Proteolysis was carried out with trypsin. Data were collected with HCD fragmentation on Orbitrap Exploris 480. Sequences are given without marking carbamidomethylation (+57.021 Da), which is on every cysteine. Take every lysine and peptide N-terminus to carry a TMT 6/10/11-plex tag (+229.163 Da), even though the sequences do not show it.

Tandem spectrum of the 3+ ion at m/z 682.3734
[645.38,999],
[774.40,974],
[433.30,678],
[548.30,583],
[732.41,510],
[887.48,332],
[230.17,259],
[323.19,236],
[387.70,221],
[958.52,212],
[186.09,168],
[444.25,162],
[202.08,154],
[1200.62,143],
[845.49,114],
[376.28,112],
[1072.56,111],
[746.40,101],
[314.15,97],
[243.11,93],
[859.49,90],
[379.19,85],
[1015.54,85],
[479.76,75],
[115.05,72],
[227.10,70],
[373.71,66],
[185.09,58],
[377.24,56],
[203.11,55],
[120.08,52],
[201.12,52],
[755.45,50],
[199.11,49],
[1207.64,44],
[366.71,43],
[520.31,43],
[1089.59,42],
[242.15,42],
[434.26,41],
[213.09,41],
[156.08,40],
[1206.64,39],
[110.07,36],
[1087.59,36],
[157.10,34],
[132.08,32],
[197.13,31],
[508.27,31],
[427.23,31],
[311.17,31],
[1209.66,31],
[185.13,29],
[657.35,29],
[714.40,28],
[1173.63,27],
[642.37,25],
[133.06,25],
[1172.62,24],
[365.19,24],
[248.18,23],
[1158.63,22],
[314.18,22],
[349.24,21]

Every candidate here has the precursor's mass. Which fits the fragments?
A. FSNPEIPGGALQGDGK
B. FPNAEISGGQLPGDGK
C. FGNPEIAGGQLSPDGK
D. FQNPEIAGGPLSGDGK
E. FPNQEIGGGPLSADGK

C; FGNPEIAGGQLSPDGK. In terms of matched b and y ions, the counts are 3 for A, 3 for B, 18 for C, 5 for D and 7 for E.

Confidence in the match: 99%
Ion assignments: 376.28 y1, 433.30 y2, 645.38 y4, 323.19 y4²⁺, 732.41 y5, 366.71 y5²⁺, 845.49 y6, 1087.59 y9, 1158.63 y10, 377.24 b1, 434.26 b2, 548.30 b3, 774.40 b5, 887.48 b6, 958.52 b7, 1015.54 b8, 1072.56 b9, 1200.62 b10, 314.18 y4-H2O²⁺, 714.40 y5-H2O, 349.24 a1, 520.31 a3, 746.40 a5, 859.49 a6, 1172.62 a10, 115.05 internal GG, 157.10 internal SP-CO, 185.09 internal SP, 185.13 internal IA, 186.09 internal GQ, 199.11 internal PE-CO, 201.12 internal LS, 213.09 internal PD, 227.10 internal PE, 242.15 internal QL, 243.11 internal GGQ, 314.15 internal AGGQ, 120.08 immonium F, 230.17 intact tag, 1173.63 a10+i